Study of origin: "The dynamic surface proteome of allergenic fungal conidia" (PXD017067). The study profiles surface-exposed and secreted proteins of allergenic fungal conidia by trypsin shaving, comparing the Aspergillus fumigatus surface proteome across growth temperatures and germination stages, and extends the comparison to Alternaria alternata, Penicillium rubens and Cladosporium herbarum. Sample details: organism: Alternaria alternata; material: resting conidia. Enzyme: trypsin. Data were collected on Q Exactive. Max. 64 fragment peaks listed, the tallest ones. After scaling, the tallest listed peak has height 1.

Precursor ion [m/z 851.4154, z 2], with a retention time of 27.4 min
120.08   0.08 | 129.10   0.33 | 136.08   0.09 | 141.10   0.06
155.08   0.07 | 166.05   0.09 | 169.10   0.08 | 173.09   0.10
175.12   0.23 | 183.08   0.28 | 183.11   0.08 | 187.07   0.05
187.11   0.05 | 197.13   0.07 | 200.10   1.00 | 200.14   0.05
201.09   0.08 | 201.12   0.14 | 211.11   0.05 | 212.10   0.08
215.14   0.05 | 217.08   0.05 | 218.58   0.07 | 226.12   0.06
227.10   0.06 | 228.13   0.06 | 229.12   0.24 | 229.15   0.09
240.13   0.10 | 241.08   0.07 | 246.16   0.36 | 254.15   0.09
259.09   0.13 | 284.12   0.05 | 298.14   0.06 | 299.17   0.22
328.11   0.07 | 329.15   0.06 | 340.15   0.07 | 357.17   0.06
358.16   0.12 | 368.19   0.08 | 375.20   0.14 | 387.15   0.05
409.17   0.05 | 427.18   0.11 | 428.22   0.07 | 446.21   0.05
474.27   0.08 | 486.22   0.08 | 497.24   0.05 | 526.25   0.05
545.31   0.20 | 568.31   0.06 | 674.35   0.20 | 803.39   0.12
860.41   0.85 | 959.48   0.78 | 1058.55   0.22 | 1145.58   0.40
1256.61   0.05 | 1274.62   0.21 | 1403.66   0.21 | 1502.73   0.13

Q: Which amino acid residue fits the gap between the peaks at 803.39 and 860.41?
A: That is a gap of 57.02, so it matches glycine (G) (residue mass 57.02).

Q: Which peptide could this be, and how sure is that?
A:
- AQVEESVVGEEAVEAR (0.99)

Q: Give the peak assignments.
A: b2 = 200.10, y8 = 860.41, y9 = 959.48, y11 = 1145.58, y2 = 246.16, b2-NH3 = 183.08, VE internal = 229.12, y1 = 175.12, b3 = 299.17, y10 = 1058.55, y12 = 1274.62, y13 = 1403.66, y6 = 674.35, y5 = 545.31, y3 = 375.20, VE-CO internal = 201.12, y14 = 1502.73, EE internal = 259.09, VEE internal = 358.16, y7 = 803.39, EA-CO internal = 173.09, SV-H2O internal = 169.10, QVEE internal = 486.22, EA internal = 201.09, y4 = 474.27, EE-H2O internal = 241.08, VEE-H2O internal = 340.15, b4 = 428.22, QV internal = 228.13, QVE internal = 357.17, VE-H2O internal = 211.11, GE internal = 187.07, SV internal = 187.11, ES internal = 217.08, GEEA internal = 387.15, y12-H2O = 1256.61, QV-CO internal = 200.14

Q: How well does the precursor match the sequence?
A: The error is -3.2 ppm, given a calculated m/z of 851.4181.

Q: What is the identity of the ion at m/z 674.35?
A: The peak at m/z 674.35 is assigned to y6, which represents the last 6 residues (EAVEAR), charge 1+.